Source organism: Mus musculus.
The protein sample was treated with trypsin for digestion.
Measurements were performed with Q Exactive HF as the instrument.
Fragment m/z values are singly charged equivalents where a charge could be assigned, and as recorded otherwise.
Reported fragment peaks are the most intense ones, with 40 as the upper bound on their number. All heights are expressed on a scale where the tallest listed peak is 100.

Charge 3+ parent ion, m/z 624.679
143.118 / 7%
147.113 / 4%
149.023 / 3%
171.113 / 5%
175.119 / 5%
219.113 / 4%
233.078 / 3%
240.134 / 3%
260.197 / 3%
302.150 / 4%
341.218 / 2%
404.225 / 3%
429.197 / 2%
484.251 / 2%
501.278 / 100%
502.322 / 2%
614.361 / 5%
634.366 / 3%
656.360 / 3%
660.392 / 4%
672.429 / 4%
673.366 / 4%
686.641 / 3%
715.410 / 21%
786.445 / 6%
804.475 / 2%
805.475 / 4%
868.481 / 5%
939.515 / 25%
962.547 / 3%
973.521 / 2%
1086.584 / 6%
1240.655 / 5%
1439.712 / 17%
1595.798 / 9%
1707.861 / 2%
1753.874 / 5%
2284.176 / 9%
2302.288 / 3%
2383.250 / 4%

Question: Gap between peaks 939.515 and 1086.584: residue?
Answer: That is a gap of 147.069, so it matches phenylalanine (F) (residue mass 147.068).

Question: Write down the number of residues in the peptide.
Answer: Length: 18 residues.

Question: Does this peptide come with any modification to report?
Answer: No, nothing to report.

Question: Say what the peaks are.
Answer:
501.278,y_5
939.515,b_9
715.410,y_7
143.118,a_2
1086.584,b_10
786.445,y_8
1240.655,b_12-H2O
868.481,b_8
171.113,b_2
175.119,y_1
614.361,y_6
219.113,int(AF)
240.134,int(PAA)
404.225,y_4
484.251,y_5-NH3
429.197,b_4

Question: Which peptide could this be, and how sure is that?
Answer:
1. GLEEKPTIAFATIPAASR, 99%

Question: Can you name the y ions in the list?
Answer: y1, y4, y5, y6, y7 and y8.

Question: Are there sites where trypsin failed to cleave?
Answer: None present.